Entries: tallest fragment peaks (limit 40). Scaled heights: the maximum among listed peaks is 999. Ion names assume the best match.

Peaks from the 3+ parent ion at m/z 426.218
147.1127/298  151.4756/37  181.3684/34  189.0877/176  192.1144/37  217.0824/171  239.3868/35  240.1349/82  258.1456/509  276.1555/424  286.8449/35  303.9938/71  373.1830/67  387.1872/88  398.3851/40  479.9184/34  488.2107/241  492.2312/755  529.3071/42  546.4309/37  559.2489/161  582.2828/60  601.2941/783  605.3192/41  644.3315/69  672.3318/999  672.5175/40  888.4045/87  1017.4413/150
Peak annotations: [(147.1127, "y1"), (276.1555, "y2"), (492.2312, "y4"), (605.3192, "y5"), (582.2828, "y10^2"), (601.2941, "b5"), (672.3318, "b6"), (258.1456, "y2-H2O"), (387.1872, "y3-H2O"), (189.0877, "int(TD-CO)"), (217.0824, "int(TD)"), (373.1830, "int(DRT)"), (488.2107, "int(DRTD)")]
What it could be:
  IDRTDAISEEK 0.99
Mods: none
Formula: C52H89N15O22
Theoretical neutral mass: 1275.6307 Da
Backbone bonds with an ion: 6 of 10
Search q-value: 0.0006
Protein: Small COPII coat GTPase SAR1A (SAR1A, Q9NR31)
Taxon: Homo sapiens
Precursor neutral mass: 1275.632 Da

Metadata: Species: Homo sapiens. Experimental condition: material: primary meningeal cells; extract: tryptic digest, total proteome. The proteins were cleaved with trypsin. Instrument used: Q Exactive HF.